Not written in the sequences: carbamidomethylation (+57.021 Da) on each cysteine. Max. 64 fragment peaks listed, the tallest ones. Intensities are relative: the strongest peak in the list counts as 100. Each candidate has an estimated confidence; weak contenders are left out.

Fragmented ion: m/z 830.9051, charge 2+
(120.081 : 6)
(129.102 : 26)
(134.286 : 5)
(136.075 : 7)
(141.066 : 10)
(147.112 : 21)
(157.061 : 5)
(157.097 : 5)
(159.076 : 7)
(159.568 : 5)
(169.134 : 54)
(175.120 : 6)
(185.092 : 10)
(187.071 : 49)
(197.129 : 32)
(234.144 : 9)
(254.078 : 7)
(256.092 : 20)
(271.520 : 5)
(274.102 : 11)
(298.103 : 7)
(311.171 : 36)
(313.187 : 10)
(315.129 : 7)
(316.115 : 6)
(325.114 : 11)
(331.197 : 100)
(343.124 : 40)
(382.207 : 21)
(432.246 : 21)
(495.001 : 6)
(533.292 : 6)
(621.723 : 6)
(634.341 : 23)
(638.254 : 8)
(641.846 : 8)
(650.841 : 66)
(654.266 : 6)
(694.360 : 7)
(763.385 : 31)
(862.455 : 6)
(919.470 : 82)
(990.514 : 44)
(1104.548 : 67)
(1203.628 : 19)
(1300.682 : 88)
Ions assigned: 147.112 -> y1 +K | 234.144 -> y2 +S | 331.197 -> y3 +P | 432.246 -> y4 +T | 533.292 -> y5 +T | 634.341 -> y6 +T | 763.385 -> y7 +E | 862.455 -> y8 +V | 919.470 -> y9 +G | 187.071 -> b2 +AD | 129.102 -> y1-18 | 313.187 -> y3-18 | 159.076 -> a2 | 311.171 -> PVN internal
Candidates: {"ADGSPVNTGVETTTPSK": "70%", "ADSGPVNTGVETTTPSK": "25%"}
The peaks leave doubt about the order of one residue pair.
Precursor neutral mass: 1659.796 Da

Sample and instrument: The sample was sourced from Homo sapiens. The sample: material: cerebrospinal fluid. The digestion used trypsin. The instrument in this experiment was Q Exactive. Peaks come from MaxQuant's processed lists, in which most multiply charged fragments are given as 1+.